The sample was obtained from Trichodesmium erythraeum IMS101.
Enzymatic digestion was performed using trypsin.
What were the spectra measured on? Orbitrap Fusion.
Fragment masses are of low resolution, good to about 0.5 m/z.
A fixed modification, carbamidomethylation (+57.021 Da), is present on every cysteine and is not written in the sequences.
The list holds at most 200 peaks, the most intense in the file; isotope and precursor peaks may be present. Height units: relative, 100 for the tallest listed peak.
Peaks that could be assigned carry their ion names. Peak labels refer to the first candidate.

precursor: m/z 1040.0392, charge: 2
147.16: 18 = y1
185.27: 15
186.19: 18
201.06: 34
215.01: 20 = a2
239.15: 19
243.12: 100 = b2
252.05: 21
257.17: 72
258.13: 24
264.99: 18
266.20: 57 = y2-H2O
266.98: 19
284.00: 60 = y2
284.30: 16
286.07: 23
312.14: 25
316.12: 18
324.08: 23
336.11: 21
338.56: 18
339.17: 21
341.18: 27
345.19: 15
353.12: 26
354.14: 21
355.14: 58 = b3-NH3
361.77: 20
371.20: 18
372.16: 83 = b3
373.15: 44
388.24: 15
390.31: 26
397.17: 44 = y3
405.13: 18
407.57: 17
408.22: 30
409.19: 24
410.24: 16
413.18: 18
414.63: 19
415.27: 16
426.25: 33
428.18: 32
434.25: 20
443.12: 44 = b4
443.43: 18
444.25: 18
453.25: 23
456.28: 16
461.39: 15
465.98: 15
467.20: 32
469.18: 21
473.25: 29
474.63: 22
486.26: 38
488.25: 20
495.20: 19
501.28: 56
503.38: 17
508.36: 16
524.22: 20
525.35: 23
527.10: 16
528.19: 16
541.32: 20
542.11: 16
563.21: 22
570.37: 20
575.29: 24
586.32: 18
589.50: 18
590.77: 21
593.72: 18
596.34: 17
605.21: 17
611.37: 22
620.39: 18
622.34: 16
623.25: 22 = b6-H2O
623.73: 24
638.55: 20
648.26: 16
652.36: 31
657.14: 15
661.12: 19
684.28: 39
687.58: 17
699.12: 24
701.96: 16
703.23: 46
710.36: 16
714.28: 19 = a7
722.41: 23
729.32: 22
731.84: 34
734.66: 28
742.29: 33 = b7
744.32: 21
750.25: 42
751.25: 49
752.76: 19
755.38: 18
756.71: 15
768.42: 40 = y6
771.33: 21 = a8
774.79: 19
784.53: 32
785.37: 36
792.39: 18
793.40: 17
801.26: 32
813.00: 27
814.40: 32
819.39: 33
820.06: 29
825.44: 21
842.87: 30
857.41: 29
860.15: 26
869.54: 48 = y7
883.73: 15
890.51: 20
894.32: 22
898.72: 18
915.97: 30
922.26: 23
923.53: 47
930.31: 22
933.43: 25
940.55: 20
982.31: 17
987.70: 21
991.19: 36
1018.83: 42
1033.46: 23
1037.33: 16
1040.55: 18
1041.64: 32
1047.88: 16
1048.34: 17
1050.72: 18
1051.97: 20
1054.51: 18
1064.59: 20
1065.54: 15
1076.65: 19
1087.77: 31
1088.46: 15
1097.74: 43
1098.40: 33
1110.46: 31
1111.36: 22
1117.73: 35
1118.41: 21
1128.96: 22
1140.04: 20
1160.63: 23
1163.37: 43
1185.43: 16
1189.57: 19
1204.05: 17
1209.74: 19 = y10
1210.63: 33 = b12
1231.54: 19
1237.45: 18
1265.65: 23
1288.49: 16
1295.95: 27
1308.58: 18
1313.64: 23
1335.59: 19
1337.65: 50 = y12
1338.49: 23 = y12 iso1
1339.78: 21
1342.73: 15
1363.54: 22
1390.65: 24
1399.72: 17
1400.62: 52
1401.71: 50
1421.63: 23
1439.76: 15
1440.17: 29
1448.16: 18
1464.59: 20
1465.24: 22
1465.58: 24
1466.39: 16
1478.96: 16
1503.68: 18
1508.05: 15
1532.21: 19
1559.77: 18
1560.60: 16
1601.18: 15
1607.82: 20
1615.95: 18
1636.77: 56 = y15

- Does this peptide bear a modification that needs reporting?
  None to report.

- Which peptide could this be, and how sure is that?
  NQEAPTTGANILTIEEIHK
Confidence in the match: almost certain
Not ruled out: nothing close

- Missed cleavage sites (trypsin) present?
  No missed sites.